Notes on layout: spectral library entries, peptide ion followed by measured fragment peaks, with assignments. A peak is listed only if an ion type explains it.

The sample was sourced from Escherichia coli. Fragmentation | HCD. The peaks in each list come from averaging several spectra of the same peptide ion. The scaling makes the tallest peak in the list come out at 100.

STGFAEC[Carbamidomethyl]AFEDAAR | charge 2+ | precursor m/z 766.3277
120.081|60 imm. F;161.092|25 a2;171.076|30 b2-H2O;175.118|47 y1;187.070|25 DA internal;189.087|30 b2;201.087|29 AE internal;228.098|63 b3-H2O;
246.156|32 y2;317.191|30 y3;561.259|41 y5;708.325|69 y6;779.367|48 y7;939.393|100 y8;1068.438|60 y9;1139.472|84 y10
How sure: 99%

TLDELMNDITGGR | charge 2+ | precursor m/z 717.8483
102.055|5 imm. E;104.053|4 imm. M;158.092|3 y1-NH3;175.119|16 y1;187.144|100 a2;197.128|11 b2-H2O;215.139|30 b2;217.081|4 DE-CO internal;
217.136|2 LM-CO internal;232.141|4 y2;243.134|4 EL internal;245.077|20 DE internal;245.131|2 LM internal;289.162|10 y3;312.155|5 b3-H2O;330.166|22 b3;
361.117|2 MND internal;373.183|2 y4-NH3;390.209|16 y4;431.213|3 a4;441.197|7 b4-H2O;459.209|12 b4;503.293|18 y5;544.297|3 a5;
554.286|4 b5-H2O;572.294|3 b5;618.320|10 y6;715.338|2 y7-NH3;732.363|30 y7;846.378|2 y8-NH3;863.403|47 y8;976.488|21 y9;
1087.520|2 y10-H2O;1105.529|12 y10;1220.557|35 y11
How sure: 99%